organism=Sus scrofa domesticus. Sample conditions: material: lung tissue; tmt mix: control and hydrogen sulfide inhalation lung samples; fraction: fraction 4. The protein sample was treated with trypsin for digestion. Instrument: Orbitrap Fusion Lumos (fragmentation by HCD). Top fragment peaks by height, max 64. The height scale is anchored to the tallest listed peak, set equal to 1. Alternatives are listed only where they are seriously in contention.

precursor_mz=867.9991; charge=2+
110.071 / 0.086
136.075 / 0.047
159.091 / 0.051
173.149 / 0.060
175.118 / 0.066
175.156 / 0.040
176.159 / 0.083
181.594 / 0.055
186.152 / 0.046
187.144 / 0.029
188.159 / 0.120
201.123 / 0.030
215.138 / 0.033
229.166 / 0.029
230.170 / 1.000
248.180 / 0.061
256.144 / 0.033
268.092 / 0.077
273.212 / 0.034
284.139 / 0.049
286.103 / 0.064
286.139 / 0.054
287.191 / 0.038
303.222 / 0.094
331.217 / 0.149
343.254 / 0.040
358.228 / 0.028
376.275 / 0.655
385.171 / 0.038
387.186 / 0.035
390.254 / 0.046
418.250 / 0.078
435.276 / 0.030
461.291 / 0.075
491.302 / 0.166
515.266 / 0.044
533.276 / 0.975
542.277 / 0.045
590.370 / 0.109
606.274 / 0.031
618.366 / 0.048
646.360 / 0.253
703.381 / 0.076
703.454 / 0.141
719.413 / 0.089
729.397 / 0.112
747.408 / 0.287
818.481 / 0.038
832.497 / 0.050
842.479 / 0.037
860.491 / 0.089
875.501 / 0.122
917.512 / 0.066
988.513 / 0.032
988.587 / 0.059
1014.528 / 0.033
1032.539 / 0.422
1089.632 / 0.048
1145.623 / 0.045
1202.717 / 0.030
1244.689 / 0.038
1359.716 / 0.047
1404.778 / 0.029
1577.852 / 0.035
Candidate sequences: {"(+229.16)-TSDLTLGDIVDK(+229.16)": "99%"}
Modified residues: a TMT 6/10/11-plex tag on the N-terminus and a TMT 6/10/11-plex tag on K12 | Formula: C70[13C]8H133N15[15N]2O26 | Theoretical neutral mass: 1733.9817 Da | Precursor mass error: +1.1 ppm | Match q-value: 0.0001 | Order taken from the database: none
Annotated peaks: 376.28 = y1 +K(+229.16), 491.30 = y2 +D, 590.37 = y3 +V, 703.45 = y4 +I, 818.48 = y5 +D, 875.50 = y6 +G, 988.59 = y7 +L, 1089.63 = y8 +T, 1202.72 = y9 +L, 1404.78 = y11 +SD, 331.22 = b1 +(+229.16)-T, 418.25 = b2 +S, 533.28 = b3 +D, 646.36 = b4 +L, 747.41 = b5 +T, 860.49 = b6 +L, 917.51 = b7 +G, 1032.54 = b8 +D, 1145.62 = b9 +I, 1244.69 = b10 +V, 1359.72 = b11 +D, 515.27 = b3-H2O, 729.40 = b5-H2O, 842.48 = b6-H2O, 1014.53 = b8-H2O, 303.22 = a1, 390.25 = a2, 618.37 = a4, 719.41 = a5, 832.50 = a6, 187.14 = int LT-CO, 215.14 = int LT, 286.14 = int LGD, 387.19 = int TLGD, 230.17 = whole tag